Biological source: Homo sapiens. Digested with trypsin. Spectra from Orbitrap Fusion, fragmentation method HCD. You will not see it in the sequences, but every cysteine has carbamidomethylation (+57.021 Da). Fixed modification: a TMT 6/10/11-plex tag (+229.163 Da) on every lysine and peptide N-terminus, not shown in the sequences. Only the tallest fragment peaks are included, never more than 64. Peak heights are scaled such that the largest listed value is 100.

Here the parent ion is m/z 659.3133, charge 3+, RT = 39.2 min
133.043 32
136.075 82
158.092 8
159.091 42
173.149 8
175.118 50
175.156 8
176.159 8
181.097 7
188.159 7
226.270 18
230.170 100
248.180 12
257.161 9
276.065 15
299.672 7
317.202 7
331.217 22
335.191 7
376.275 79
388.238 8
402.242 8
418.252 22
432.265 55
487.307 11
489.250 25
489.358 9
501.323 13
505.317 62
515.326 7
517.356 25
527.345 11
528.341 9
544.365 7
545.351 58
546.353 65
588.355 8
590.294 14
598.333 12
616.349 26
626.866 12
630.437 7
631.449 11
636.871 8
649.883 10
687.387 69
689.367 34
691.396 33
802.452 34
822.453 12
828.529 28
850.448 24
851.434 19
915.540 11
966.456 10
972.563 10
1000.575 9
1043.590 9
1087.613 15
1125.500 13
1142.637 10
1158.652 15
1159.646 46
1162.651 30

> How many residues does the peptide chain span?
It has 12 residues.

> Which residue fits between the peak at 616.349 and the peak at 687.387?
Peak-to-peak difference 71.038; matches alanine (A), residue mass 71.037.

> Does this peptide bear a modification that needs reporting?
No, none.

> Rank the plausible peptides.
TSPTAYCDCWEK, 99%

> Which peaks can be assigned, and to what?
230.170 whole tag, 136.075 Y immonium, 376.275 y1, 687.387 b5, 505.317 y2, 159.091 W immonium, 691.396 y3, 133.043 C(cam) immonium, 616.349 b4, 850.448 b6, 331.217 b1, 418.252 b2, 1125.500 b8, 598.333 b4-H2O, 822.453 a6, 487.307 a3, 966.456 y5, 588.355 a4

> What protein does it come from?
E3 ubiquitin-protein ligase UBR5 (UBR5, O95071), residues 1226 to 1237.